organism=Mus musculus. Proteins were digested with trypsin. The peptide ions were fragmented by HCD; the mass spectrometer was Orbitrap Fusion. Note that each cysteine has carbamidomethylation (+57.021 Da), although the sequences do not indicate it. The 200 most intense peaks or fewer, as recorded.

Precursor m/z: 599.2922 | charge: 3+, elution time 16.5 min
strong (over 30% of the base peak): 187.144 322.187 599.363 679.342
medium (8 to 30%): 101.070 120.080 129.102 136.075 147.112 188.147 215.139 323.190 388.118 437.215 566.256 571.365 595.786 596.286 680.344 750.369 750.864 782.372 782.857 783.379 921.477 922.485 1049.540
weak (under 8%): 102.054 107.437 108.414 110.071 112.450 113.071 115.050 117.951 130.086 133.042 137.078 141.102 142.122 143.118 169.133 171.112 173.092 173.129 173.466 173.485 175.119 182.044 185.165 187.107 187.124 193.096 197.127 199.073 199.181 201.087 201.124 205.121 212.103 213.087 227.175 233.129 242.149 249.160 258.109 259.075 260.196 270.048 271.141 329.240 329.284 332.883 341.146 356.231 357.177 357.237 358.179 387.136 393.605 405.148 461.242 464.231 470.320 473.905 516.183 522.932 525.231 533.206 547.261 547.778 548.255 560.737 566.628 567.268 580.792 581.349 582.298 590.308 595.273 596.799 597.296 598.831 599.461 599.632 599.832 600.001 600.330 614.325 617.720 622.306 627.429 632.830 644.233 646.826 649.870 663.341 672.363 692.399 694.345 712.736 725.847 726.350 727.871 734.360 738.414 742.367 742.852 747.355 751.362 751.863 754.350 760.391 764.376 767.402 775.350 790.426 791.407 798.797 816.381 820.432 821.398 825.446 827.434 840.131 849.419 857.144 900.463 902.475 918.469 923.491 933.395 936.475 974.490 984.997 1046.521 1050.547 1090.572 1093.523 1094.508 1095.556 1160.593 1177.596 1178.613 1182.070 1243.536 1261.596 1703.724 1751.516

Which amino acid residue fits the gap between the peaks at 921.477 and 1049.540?
It works out to 128.063, which fits glutamine (Q) (residue mass 128.059).

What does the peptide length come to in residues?
13 residues in total.

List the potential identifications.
{"TIQEM(ox)QQK(gg)LEDFR": "99%"}

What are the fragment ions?
y(1)+ at 175.119, y(2)+ at 322.187, y(3)+ at 437.215, y(4)+ at 566.256, y(5)+ at 679.342, y(6)+ at 921.477, y(6)++ at 461.242, y(7)+ at 1049.540, y(8)+ at 1177.596, b(2)+ at 215.139, y(8)-NH3++ at 580.792, y(11)-H2O++ at 782.372, y(11)-NH3++ at 782.857, b(2)-H2O+ at 197.127, a(2)+ at 187.144, internal IQ at 242.149, internal QE at 258.109, internal K(gg)L at 356.231, internal QEM(ox)Q at 533.206, imm(Q) at 101.070, imm(E) at 102.054, imm(F) at 120.080, a(2)+ iso1 at 188.147, y(2)+ iso1 at 323.190, y(5)+ iso1 at 680.344, y(6)+ iso1 at 922.485, y(6)+ iso2 at 923.491, y(7)+ iso1 at 1050.547